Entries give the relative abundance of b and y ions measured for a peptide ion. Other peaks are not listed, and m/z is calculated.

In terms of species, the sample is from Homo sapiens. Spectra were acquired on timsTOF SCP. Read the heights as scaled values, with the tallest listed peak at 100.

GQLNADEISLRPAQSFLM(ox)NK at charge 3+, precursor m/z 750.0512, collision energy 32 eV
261.156 23 y2
299.171 39 b3
408.191 37 y3
413.214 42 b4
484.251 34 b5
526.266 83 y9^2
599.278 32 b6
604.316 54 y10^2
660.858 61 y11^2
704.374 67 y12^2
728.321 19 b7
760.916 44 y13^2
825.438 29 y14^2
864.439 100 b16^2
882.951 35 y15^2
883.434 55 y7
918.470 62 y16^2
975.491 81 y17^2
1032.033 53 y18^2
1197.622 75 b11

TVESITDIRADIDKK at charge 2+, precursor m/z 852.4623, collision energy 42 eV
275.208 54 y2
330.166 78 b3
390.235 38 y3
417.198 100 b4
503.319 57 y4
631.330 33 b6
958.568 28 y8
1174.643 17 y10

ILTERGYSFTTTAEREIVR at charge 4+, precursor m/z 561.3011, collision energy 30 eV
274.187 69 y2
336.711 71 y5^2
387.271 72 y3
537.799 100 y9^2
588.323 39 y10^2
661.857 65 y11^2
670.388 67 b6
705.373 61 y12^2
893.466 47 y15^2
1067.552 44 b9

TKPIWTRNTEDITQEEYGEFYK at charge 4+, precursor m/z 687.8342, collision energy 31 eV
310.176 26 y2
327.203 16 b3
403.690 28 y6^2
457.245 27 y3
468.211 28 y7^2
499.283 24 b8^2
532.732 37 y8^2
586.287 15 y4
643.309 100 y5
671.841 22 b11^2
727.414 3 b6
728.383 25 b12^2
778.907 15 b13^2
806.372 34 y6
842.936 28 b14^2
907.458 26 b15^2
935.415 15 y7
971.979 15 b16^2
1064.457 10 y8

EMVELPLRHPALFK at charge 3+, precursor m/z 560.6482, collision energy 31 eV
294.181 53 y2
360.159 37 b3
407.265 37 y3
434.761 52 y7^2
478.302 53 y4
491.303 54 y8^2
539.830 100 y9^2
575.355 79 y5
596.372 69 y10^2
660.893 91 y11^2
710.427 72 y12^2
775.947 45 y13^2
868.515 36 y7
1078.652 26 y9

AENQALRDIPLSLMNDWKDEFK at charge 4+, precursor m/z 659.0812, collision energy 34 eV
315.130 64 b3
423.224 64 y3
426.716 84 y6^2
449.723 100 b8^2
538.251 67 y4
541.251 64 y8^2
606.771 74 y9^2
666.346 12 y5
706.829 7 y11^2
811.898 72 y13^2
852.425 6 y6
898.438 47 b8
967.452 61 y7
1011.522 15 b9
1081.495 42 y8
1212.535 43 y9

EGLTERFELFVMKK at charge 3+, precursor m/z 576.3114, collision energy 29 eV
275.208 35 y2
383.238 64 y6^2
406.248 55 y3
505.317 100 y4
538.275 60 b9^2
652.385 64 y5
663.866 61 y10^2
714.389 5 y11^2
765.469 30 y6
770.931 65 y12^2
799.442 31 y13^2
1075.542 44 b9

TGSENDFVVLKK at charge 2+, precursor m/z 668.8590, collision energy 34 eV
275.208 100 y2
375.151 35 b4
388.292 31 y3
487.360 27 y4
489.194 25 b5
586.429 30 y5
604.221 34 b6
733.497 21 y6
848.524 65 y7
850.358 21 b8
962.567 27 y8
1091.609 28 y9

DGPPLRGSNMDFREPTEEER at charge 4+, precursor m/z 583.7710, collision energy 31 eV
304.162 34 y2
380.677 26 y6^2
433.204 18 y3
513.245 36 b10^2
523.249 19 y8^2
562.247 19 y4
596.783 100 y9^2
644.293 5 b12^2
654.297 21 y10^2
663.294 18 y5
719.817 17 y11^2
760.347 24 y6
776.838 33 y12^2
780.400 15 b8
848.865 28 y14^2
889.390 10 y7
894.443 19 b9
1025.483 8 b10

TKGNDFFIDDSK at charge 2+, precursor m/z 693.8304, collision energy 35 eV
287.171 59 b3
464.199 55 y4
516.241 59 b5
724.351 49 y6
986.447 47 y8
1038.489 89 b9
1100.490 100 y9

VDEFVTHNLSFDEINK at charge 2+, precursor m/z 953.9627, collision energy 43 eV
344.145 82 b3
374.240 66 y3
491.214 59 b4
503.282 100 y4
691.330 39 b6
828.389 65 b7
852.410 67 y7
1079.537 44 y9
1216.596 19 y10
1317.643 43 y11

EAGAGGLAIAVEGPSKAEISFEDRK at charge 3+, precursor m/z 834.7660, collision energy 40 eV
303.214 49 y2
329.146 57 b4
443.188 100 b6
556.273 44 b7
627.310 64 b8
694.352 45 y5
732.378 90 y13^2
781.384 59 y6
796.899 89 y14^2
811.431 54 b10
846.434 65 y15^2
881.952 90 y16^2
894.468 53 y7
938.494 98 y17^2
974.013 50 y18^2
1030.555 38 y19^2
1039.542 43 b12
1059.066 31 y20^2
1087.576 62 y21^2
1151.605 64 y23^2